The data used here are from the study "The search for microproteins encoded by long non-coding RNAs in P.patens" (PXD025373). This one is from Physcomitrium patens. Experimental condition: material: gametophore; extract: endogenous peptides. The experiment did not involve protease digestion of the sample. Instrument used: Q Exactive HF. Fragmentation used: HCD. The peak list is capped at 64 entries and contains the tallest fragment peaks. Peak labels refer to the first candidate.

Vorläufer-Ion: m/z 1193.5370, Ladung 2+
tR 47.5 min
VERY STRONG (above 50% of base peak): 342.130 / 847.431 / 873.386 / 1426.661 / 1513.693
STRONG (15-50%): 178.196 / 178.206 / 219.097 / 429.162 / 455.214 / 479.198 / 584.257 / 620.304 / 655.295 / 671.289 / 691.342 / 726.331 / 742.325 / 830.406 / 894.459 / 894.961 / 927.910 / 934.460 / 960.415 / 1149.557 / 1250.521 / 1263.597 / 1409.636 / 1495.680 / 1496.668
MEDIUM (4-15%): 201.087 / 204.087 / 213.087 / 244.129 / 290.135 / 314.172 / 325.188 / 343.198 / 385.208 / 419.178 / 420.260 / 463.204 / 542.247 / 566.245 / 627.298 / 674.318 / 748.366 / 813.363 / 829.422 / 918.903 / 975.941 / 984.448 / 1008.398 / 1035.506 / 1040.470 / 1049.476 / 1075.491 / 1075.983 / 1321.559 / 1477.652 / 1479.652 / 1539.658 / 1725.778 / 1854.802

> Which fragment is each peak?
201.087 -> y2-H2O+ | 213.087 -> PD internal | 219.097 -> y2+ | 244.129 -> b2+ | 290.135 -> y3+ | 314.172 -> LEA internal | 325.188 -> b3-H2O+ | 342.130 -> PDE internal | 343.198 -> b3+ | 385.208 -> LEAA internal | 419.178 -> y4+ | 429.162 -> SPDE internal | 455.214 -> PDEL internal | 584.257 -> PDELE internal | 620.304 -> b5+ | 655.295 -> PDELEA internal | 674.318 -> b6-NH3+ | 691.342 -> b6+ | 748.366 -> b7+ | 829.422 -> b8-H2O+ | 830.406 -> b8-NH3+ | 847.431 -> b8+ | 873.386 -> y8+ | 918.903 -> b17-H2O++ | 927.910 -> b17++ | 934.460 -> b9+ | 960.415 -> y9+ | 975.941 -> b18-NH3++ | 984.448 -> b18++ | 1035.506 -> b10+ | 1040.470 -> b19-NH3++ | 1075.491 -> b20-H2O++ | 1075.983 -> b20-NH3++ | 1149.557 -> b11+ | 1263.597 -> b12+ | 1409.636 -> b13-NH3+ | 1426.661 -> b13+ | 1495.680 -> b14-H2O+ | 1496.668 -> b14-NH3+ | 1513.693 -> b14+ | 1539.658 -> y14+ | 1725.778 -> b16+ | 1854.802 -> b17+

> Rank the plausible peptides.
{"DKVNYAGVSTNNYSPDELEAAE": "99%"}

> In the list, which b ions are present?
b2, b3, b5, b6, b7, b8, b9, b10, b11, b12, b13, b14, b16, b17 and b18.

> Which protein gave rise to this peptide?
Uncharacterized protein (LOC112273668, A0A2K1ITG5), residues 172 to 193 (other genes whose proteins hold it: 1).

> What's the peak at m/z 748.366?
That's b7+ at m/z 748.366, in other words the first 7 residues (DKVNYAG), charge 1+.

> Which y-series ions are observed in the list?
y2, y3, y4, y8, y9 and y14.